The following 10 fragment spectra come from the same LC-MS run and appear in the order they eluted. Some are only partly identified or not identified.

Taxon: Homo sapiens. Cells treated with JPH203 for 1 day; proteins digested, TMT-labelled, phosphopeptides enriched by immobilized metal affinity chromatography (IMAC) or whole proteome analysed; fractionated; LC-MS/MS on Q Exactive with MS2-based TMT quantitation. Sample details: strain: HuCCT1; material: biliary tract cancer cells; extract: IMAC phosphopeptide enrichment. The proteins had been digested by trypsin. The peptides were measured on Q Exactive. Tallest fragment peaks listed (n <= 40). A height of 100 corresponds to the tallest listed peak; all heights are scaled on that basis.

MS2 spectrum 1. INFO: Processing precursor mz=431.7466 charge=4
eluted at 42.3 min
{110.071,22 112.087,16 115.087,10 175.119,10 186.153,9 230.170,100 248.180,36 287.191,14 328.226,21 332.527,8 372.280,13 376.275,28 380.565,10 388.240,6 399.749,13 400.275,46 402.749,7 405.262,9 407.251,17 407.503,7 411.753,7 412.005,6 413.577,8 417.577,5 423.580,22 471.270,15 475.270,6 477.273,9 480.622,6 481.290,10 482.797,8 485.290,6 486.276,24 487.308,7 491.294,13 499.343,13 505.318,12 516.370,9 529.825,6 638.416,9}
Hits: {"(tmt)-GLVRPGSS(ph)REK(tmt)": "55%", "(tmt)-GLVRPGS(ph)SREK(tmt)": "45%"}
Same sequence; the site is what is uncertain.
Annotated peaks, taking the likeliest candidate: 112.087 immonium R-NH3, 230.170 cleaved tag, 287.191 b1, 328.226 b4^2+, 372.280 a2, 376.275 y1, 400.275 b2, 405.262 b6^2+, 407.251 p-H3PO4^4+, 407.503 p-H3PO4^4+ M+1, 486.276 y7-H3PO4^2+, 487.308 y2-H2O, 499.343 b3, 505.318 y2, 638.416 b4-NH3

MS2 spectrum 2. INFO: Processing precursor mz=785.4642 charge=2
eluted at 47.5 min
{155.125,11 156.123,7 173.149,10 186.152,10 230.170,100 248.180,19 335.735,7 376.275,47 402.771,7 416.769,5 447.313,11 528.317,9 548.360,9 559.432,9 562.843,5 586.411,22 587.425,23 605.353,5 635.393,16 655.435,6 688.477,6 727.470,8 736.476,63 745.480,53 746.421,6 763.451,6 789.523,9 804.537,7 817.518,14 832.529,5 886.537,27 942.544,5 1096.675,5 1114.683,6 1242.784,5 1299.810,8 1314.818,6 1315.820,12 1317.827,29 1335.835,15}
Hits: {"(tmt)-K(tmt)TES(ph)PIK(tmt)": "99%"}
Modified residues: a TMT 6/10/11-plex tag on the N-terminus, a TMT 6/10/11-plex tag on K1, phosphorylation on S4 and a TMT 6/10/11-plex tag on K7; Calculated mass: 1568.9147 Da; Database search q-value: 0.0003
Annotated peaks: 230.170 cleaved tag, 376.275 y1, 559.432 a1, 586.411 y3, 587.425 b1, 655.435 y4-H3PO4, 688.477 b2, 736.476 p-H3PO4^2+, 789.523 a3, 817.518 b3, 886.537 b4-H3PO4, 1096.675 b6-H3PO4

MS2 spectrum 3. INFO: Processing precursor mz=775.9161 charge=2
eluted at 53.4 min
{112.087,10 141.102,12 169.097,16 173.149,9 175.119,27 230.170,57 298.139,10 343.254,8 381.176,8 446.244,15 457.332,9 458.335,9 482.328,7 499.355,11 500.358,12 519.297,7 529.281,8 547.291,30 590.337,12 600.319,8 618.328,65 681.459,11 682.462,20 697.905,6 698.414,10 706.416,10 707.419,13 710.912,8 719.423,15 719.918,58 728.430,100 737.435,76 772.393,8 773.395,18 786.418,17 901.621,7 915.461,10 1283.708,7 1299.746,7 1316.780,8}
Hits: {"(tmt)-LRLS(ph)PSPTSQR": "85%", "another sequence or form": "15%"}
Modified residues: a TMT 6/10/11-plex tag on the N-terminus and phosphorylation on S4; Calculated mass: 1549.8180 Da; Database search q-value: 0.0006
Annotated peaks: 112.087 immonium R-NH3, 175.119 y1, 230.170 cleaved tag, 343.254 b1, 482.328 b2-NH3, 499.355 b2, 681.459 b4-H3PO4, 772.393 y7

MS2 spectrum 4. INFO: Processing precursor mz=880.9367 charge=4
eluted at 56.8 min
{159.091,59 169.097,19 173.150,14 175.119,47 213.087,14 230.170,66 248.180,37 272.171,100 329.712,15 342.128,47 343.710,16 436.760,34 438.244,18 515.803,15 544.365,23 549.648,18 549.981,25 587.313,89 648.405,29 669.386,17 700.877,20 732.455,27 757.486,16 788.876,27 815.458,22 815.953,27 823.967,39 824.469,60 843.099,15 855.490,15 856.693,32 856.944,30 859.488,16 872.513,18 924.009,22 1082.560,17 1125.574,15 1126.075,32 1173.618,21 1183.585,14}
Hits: {"(tmt)-RQATVSWDSGGSDEAPPK(tmt)PSRPGYPS(ph)PR": "90%"}
Modified residues: a TMT 6/10/11-plex tag on the N-terminus, a TMT 6/10/11-plex tag on K18 and phosphorylation on S26; Calculated mass: 3519.7302 Da
Annotated peaks: 159.091 immonium W, 169.097 AP internal, 175.119 y1, 230.170 cleaved tag, 272.171 y2, 343.710 b4^2+, 436.760 b6^2+, 438.244 y4-H3PO4, 587.313 b8^2+, 669.386 b4-NH3, 788.876 b13^2+, 823.967 y13-H3PO4^2+, 824.469 y13-H3PO4^2+ M+1, 855.490 b6-NH3, 859.488 y14-H3PO4^2+, 872.513 b6, 924.009 y15-H3PO4^2+, 1125.574 y20-H3PO4^2+, 1126.075 y20-H3PO4^2+ M+1, 1173.618 b8

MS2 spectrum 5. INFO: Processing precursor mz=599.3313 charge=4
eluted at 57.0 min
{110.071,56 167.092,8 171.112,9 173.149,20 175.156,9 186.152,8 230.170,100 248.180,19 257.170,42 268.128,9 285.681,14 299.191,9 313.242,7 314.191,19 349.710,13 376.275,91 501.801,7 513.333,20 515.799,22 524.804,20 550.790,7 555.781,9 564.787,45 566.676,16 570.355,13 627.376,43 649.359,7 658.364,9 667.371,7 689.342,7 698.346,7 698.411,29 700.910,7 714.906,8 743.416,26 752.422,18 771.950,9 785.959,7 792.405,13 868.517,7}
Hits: {"(tmt)-S(ph)SSEAK(tmt)PTSLGLAGGHK(tmt)": "70%", "(tmt)-SSS(ph)EAK(tmt)PTSLGLAGGHK(tmt)": "15%", "(tmt)-SS(ph)SEAK(tmt)PTSLGLAGGHK(tmt)": "10%"}
Same sequence; the site is what is uncertain.
Annotated peaks, taking the likeliest candidate: 110.071 immonium H, 171.112 LG internal, 230.170 cleaved tag, 257.170 y2^2+, 285.681 y3^2+, 314.191 y4^2+, 349.710 y5^2+, 376.275 y1, 513.333 y2, 515.799 b6-H3PO4^2+, 555.781 b6-H2O^2+, 564.787 b6^2+, 570.355 y3, 627.376 y4, 658.364 b9-H3PO4^2+, 698.346 b9-H2O^2+, 698.411 y5, 714.906 b10-H3PO4^2+, 743.416 b11-H3PO4^2+, 792.405 b11^2+, 868.517 y7

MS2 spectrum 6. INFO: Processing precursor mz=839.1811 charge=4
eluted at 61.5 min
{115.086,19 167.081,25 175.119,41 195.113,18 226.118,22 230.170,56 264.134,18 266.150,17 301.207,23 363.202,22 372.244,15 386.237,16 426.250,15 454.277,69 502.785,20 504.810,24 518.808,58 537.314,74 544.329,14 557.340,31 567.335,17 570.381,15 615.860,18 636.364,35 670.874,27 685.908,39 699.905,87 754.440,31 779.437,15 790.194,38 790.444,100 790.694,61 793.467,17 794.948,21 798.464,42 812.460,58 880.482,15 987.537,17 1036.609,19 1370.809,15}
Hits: {"(tmt)-AATAARPPAPPPAPQPPS(ph)PTPS(ph)PPRPTLAR": "80%", "(tmt)-AATAARPPAPPPAPQPPSPT(ph)PS(ph)PPRPTLAR": "10%", "another sequence or form": "10%"}
Same sequence; the site is what is uncertain.
Annotated peaks, taking the likeliest candidate: 175.119 y1, 195.113 PP internal, 226.118 PQ internal, 230.170 cleaved tag, 266.150 PPA internal, 301.207 b1, 363.202 PPAP internal, 372.244 b2, 386.237 b6^2+, 426.250 b7-NH3^2+, 454.277 y8^2+, 518.808 b9^2+, 537.314 y10-H3PO4^2+, 544.329 b4, 557.340 y5, 567.335 b10^2+, 615.860 b11^2+, 636.364 y12-H3PO4^2+, 699.905 b13^2+, 754.440 b6-NH3, 793.467 y7-NH3, 812.460 b15^2+, 1036.609 b9

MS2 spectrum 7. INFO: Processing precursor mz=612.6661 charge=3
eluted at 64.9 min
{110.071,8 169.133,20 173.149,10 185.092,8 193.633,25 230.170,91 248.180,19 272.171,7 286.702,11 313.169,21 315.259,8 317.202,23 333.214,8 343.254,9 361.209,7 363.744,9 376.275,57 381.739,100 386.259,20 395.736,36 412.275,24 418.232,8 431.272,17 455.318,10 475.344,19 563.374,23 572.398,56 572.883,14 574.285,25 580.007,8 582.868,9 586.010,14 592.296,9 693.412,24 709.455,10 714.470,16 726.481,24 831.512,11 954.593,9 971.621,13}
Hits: {"(tmt)-MGSS(ph)PLEVPK(tmt)PR": "70%", "(tmt)-MGS(ph)SPLEVPK(tmt)PR": "15%"}
Same sequence; the site is what is uncertain.
Annotated peaks, taking the likeliest candidate: 230.170 cleaved tag, 272.171 y2, 333.214 a1, 361.209 b1, 363.744 y4^2+, 418.232 b2, 574.285 b4-H3PO4, 580.007 p-H3PO4^3+, 582.868 y8^2+, 709.455 y4-NH3, 726.481 y4, 954.593 y6

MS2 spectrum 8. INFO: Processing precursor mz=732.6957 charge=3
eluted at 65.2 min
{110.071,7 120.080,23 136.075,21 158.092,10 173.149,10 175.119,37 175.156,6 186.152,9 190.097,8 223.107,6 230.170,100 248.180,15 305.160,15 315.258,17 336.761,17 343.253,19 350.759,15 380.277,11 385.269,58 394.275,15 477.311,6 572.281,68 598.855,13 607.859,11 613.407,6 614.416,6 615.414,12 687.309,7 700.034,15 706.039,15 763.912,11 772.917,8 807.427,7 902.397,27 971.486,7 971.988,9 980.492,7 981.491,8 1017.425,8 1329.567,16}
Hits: {"(tmt)-LK(tmt)S(ph)PSQDNTDSYFR": "98%"}
Modified residues: a TMT 6/10/11-plex tag on the N-terminus, a TMT 6/10/11-plex tag on K2 and phosphorylation on S3; Calculated mass: 2195.0666 Da; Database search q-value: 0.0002
Annotated peaks: 120.080 immonium F, 136.075 immonium Y, 158.092 y1-NH3, 175.119 y1, 230.170 cleaved tag, 305.160 y2-NH3, 315.258 a1, 343.253 b1, 350.759 b2^2+, 385.269 b3-H3PO4^2+, 477.311 b5-H3PO4^2+, 572.281 y4, 598.855 b7-H3PO4^2+, 687.309 y5, 700.034 p-H3PO4^3+, 763.912 b10-H3PO4^2+, 807.427 b11-H3PO4^2+, 902.397 y7, 1017.425 y8, 1329.567 y11

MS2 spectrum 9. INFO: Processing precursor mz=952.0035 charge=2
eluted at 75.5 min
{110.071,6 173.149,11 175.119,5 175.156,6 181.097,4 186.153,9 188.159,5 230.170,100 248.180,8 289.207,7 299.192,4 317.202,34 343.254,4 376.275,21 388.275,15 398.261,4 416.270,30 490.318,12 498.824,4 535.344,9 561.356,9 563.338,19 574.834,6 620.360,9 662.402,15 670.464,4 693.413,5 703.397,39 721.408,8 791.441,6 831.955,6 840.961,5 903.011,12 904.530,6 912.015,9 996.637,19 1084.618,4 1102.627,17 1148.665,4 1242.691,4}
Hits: {"(tmt)-SVFGT(ph)PTLETANK(tmt)": "95%", "(tmt)-SVFGTPT(ph)LETANK(tmt)": "5%"}
Same sequence; the site is what is uncertain.
Modified residues: a TMT 6/10/11-plex tag on the N-terminus, phosphorylation on T5 and a TMT 6/10/11-plex tag on K13; Calculated mass: 1901.9905 Da; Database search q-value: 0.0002
Annotated peaks, taking the likeliest candidate: 230.170 cleaved tag, 289.207 a1, 317.202 b1, 376.275 y1, 388.275 a2, 398.261 b2-H2O, 416.270 b2, 490.318 y2, 535.344 a3, 561.356 y3, 563.338 b3, 620.360 b4, 662.402 y4, 703.397 b5-H3PO4, 791.441 y5, 903.011 p-H3PO4^2+, 904.530 y6, 1084.618 y8-H2O, 1102.627 y8, 1242.691 y10-H3PO4

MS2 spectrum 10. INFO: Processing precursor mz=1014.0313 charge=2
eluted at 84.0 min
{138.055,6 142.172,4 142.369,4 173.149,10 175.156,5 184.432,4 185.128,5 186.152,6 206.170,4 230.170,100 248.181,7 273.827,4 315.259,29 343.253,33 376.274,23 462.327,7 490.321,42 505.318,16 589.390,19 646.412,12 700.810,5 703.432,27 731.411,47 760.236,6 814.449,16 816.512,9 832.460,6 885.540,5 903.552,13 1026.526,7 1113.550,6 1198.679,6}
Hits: {"(tmt)-IFVGGLSPDT(ph)PEEK(tmt)": "95%"}
Modified residues: a TMT 6/10/11-plex tag on the N-terminus, phosphorylation on T10 and a TMT 6/10/11-plex tag on K14; Calculated mass: 2026.0430 Da; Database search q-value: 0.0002
Annotated peaks: 230.170 cleaved tag, 315.259 a1, 343.253 b1, 376.274 y1, 462.327 a2, 490.321 b2, 505.318 y2, 589.390 b3, 646.412 b4, 703.432 b5, 731.411 y4, 814.449 y5-H3PO4, 816.512 b6, 885.540 b7-H2O, 903.552 b7, 1026.526 y7-H3PO4, 1113.550 y8-H3PO4